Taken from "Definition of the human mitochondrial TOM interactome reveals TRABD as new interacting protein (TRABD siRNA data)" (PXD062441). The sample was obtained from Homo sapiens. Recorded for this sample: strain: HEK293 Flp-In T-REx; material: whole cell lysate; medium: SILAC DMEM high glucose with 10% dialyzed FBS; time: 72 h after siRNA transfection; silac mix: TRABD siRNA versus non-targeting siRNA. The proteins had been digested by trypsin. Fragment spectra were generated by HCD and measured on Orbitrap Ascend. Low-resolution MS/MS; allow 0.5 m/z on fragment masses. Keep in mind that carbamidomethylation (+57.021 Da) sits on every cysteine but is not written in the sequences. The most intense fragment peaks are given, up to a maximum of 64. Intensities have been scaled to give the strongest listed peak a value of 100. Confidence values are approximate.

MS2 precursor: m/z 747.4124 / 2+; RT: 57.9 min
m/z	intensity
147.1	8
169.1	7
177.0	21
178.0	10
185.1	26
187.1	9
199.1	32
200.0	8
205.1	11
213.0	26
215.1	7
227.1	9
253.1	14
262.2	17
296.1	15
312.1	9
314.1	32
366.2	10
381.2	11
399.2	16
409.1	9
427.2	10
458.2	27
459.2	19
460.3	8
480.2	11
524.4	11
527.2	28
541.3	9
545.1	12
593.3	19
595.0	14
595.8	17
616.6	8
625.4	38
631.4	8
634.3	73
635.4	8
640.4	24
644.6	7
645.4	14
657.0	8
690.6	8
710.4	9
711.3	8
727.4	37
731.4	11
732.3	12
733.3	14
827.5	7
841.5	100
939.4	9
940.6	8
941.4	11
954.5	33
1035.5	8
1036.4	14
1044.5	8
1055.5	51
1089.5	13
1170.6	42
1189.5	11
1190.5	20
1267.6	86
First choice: LLPDTINSINLDR(+10)
Estimated probability: 99%
Chemical formula: C58[13C]6H110N14[15N]4O22
Calculated mass: 1492.8125 Da
Precursor error: -1.5 ppm
Matched intensity: 48%
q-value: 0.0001
Protein match: Cytoskeleton-associated protein 5 (CKAP5, Q14008)
Taxon: Homo sapiens
Neutral mass: 1492.810 Da
Interpreted peaks: 185.1: y1; 199.1: a2; 227.1: b2; 527.2: y4; 625.4: y11-H2O²⁺ or a6; 634.3: y11²⁺; 640.4: y5; 727.4: y6; 841.5: y7; 954.5: y8; 1055.5: y9; 1170.6: y10; 1267.6: y11